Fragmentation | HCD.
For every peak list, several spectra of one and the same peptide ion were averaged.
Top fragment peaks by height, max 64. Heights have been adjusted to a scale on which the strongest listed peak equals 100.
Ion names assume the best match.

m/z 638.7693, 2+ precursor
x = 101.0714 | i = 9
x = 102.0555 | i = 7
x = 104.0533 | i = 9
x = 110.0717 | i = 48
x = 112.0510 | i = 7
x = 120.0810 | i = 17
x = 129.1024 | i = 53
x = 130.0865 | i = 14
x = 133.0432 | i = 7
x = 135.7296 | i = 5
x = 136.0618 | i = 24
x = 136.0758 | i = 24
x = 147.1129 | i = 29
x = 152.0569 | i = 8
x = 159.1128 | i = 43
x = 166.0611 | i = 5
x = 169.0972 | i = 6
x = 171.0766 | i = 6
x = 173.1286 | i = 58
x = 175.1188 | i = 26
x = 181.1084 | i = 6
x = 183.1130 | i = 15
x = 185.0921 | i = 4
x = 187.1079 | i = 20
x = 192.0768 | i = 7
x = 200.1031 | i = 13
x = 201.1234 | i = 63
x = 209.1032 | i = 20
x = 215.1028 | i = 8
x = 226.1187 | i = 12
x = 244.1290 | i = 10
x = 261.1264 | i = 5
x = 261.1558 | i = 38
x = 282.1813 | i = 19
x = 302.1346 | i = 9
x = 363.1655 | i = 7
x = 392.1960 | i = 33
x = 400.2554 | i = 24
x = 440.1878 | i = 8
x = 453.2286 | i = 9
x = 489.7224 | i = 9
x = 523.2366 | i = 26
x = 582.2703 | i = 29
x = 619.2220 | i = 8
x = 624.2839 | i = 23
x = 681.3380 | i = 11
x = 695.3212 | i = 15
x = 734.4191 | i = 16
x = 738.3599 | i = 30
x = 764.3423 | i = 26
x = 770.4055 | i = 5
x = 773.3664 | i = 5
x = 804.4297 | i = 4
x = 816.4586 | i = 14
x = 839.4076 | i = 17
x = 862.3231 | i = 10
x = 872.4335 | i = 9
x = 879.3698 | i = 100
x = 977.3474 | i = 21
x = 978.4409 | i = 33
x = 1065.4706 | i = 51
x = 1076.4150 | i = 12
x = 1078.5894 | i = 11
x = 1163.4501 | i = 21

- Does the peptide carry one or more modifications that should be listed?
  Modified: yes (phosphorylation on S5).

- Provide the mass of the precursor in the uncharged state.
  The m/z less the proton mass (1.00728), all multiplied by 2, is 1275.524 Da.

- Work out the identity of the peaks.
  imm M: 104.0533
y1-H2O: 129.1024
y1-NH3: 130.0865
y1: 147.1129
int SV-CO: 159.1128
int SV-H2O: 169.0972
a2: 173.1286
b2-H2O: 183.1130
int SV: 187.1079
b2: 201.1234
int VD: 215.1028
y2-NH3: 244.1290
y2: 261.1558
b3-H2O: 282.1813
int SVD: 302.1346
y3: 392.1960
y8-H3PO4^2: 440.1878
y9-H3PO4^2: 489.7224
y4: 523.2366
y5: 624.2839
y6: 695.3212
y7-H3PO4: 764.3423
y7: 862.3231
y8-H3PO4: 879.3698
y8: 977.3474
y9-H3PO4: 978.4409
y10-H3PO4: 1065.4706
y9: 1076.4150
y10: 1163.4501

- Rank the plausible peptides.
  ISVDS[Phospho]ATMMNK (0.99)

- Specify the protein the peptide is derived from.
  1-deoxy-D-xylulose 5-phosphate reductoisomerase (dxr, P45568), residues 218 to 228.

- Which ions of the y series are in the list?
  y1, y2, y3, y4, y5, y6, y7, y8, y9 and y10.